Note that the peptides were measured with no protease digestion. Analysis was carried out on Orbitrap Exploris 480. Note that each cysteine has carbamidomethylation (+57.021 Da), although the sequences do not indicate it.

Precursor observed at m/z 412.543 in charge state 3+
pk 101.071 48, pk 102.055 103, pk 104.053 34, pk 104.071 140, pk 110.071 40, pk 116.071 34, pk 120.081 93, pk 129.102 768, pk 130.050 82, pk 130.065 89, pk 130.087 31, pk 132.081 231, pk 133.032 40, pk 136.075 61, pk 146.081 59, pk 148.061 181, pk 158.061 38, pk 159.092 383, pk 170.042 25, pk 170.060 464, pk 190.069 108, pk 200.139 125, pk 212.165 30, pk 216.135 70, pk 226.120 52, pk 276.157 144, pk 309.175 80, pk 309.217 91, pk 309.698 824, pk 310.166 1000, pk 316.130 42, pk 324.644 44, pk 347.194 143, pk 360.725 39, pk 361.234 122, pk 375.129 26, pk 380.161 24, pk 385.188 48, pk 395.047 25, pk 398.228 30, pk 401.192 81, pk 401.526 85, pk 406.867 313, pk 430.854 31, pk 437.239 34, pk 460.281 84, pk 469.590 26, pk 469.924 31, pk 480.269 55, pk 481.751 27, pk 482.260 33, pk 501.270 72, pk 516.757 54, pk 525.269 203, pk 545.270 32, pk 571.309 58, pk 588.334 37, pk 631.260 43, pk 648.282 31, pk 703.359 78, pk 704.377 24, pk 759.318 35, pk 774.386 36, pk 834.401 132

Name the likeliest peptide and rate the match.
- WSKMDQLAKE (confidence 99%)

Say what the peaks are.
{"Imm-Q": 101.071, "Imm-E": 102.055, "Imm-M": 104.053, "y1-H2O": 130.050, "y1": 148.061, "Imm-W": 159.092, "y2": 276.157, "b5-NH3^2": 316.130, "b5^2": 324.644, "y3": 347.194, "b6-NH3^2": 380.161, "b3-NH3": 385.188, "prec-NH3^3": 406.867, "y4": 460.281, "y8^2": 481.751, "y9-NH3^2": 516.757, "y9^2": 525.269, "y5-NH3": 571.309, "y5": 588.334, "b5-NH3": 631.260, "b5": 648.282, "y6": 703.359, "b6-NH3": 759.318, "y7": 834.401}

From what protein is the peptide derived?
Chromogranin-A (CHGA, P10645), residues 342 to 351.

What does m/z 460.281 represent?
m/z 460.281 = y4; the last 4 residues (LAKE), charge 1+.